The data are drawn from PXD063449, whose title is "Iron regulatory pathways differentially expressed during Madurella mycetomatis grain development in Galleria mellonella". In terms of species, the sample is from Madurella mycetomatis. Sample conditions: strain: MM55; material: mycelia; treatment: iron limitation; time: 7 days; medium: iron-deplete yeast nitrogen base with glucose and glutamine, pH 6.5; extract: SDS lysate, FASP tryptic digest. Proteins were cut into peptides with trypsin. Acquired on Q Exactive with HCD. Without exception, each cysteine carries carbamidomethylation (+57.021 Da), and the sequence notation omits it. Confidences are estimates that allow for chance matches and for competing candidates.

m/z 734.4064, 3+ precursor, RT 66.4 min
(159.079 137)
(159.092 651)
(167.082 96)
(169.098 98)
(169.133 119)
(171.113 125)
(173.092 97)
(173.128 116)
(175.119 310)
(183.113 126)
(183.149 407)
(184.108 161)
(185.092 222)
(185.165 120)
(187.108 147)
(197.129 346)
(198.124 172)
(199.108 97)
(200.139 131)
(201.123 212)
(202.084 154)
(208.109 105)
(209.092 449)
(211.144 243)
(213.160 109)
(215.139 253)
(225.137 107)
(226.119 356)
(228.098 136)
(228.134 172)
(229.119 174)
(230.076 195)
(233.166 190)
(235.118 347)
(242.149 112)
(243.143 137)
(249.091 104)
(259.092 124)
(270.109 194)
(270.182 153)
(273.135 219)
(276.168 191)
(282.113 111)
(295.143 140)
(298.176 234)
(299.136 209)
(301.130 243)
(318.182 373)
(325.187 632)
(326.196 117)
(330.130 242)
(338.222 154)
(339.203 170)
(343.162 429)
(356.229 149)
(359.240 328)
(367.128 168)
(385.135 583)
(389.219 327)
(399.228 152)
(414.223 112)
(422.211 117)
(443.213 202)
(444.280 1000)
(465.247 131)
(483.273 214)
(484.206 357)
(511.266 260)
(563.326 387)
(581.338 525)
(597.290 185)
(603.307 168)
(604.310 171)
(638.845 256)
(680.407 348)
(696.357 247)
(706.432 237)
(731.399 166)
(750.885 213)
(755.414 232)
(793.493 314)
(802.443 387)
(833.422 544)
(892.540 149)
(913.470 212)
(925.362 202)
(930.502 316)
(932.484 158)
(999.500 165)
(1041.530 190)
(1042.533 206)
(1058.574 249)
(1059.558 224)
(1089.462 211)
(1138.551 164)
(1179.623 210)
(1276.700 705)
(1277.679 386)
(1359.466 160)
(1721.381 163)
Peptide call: ITTPINWVPGDDVIVHPSIK
Confidence in the match: very likely
Modified residues: none
Formula: C102H161N25O29
Monoisotopic mass: 2200.1892 Da
Error: +3.7 ppm
Matched intensity: 33%
Source protein: Mitochondrial peroxiredoxin PRX1 (MMYC01_202536, A0A175W8P5)
Taxon: Madurella mycetomatis
Precursor neutral mass: 2200.197 Da
Assignments: 159.09 [W immonium] | 197.13 [b(2)-H2O] | 215.14 [b(2)] | 270.11 [PGD internal] | 298.18 [b(3)-H2O] | 325.19 [PIN internal] | 330.13 [DDV internal] | 385.14 [PGDD internal] | 443.21 [DDVI internal] | 444.28 [y(4)] | 484.21 [PGDDV internal] | 511.27 [PINW internal] | 563.33 [y(5)-H2O] | 581.34 [y(5)] | 597.29 [PGDDVI internal] | 638.85 [y(12)++] | 680.41 [y(6)] | 793.49 [y(7)] | 1179.62 [y(11)] | 1276.70 [y(12)]